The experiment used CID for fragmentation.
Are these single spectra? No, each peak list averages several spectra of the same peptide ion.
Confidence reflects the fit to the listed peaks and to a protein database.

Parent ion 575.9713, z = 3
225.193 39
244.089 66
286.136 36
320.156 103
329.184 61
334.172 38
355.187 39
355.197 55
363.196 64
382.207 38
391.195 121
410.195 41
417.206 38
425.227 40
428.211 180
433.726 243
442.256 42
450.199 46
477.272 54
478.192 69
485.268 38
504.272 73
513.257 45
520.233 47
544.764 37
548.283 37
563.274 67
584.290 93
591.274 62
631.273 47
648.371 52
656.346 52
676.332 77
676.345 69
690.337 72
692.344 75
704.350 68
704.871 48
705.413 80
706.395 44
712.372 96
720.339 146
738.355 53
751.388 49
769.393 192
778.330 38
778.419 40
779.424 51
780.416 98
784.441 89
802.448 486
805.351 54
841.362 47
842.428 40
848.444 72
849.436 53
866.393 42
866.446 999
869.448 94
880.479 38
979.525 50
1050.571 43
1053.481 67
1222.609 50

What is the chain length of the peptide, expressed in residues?
A total of 17 residues.

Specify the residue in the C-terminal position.
K, that is, lysine.

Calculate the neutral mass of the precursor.
1724.892 Da, which is the difference m/z − 1.00728 multiplied by 3.

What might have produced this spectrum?
GVYAIGDAIPGPM(+15.99)LAHK, 0.99

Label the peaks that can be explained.
* 712.372 = y6
* 769.393 = y7
* 866.446 = y8
* 433.726 = y8^2
* 979.525 = y9
* 1050.571 = y10
* 1222.609 = y12
* 320.156 = b3
* 391.195 = b4
* 504.272 = b5
* 676.332 = b7
* 648.371 = y6-64
* 802.448 = y8-64
* 842.428 = b9-18
* 363.196 = a4
* 244.089 = internal GDA
* 286.136 = internal IGD
* 334.172 = internal VYA

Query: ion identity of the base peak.
That peak, m/z 866.446, is y8: the last 8 residues (PGPMLAHK), charge 1+.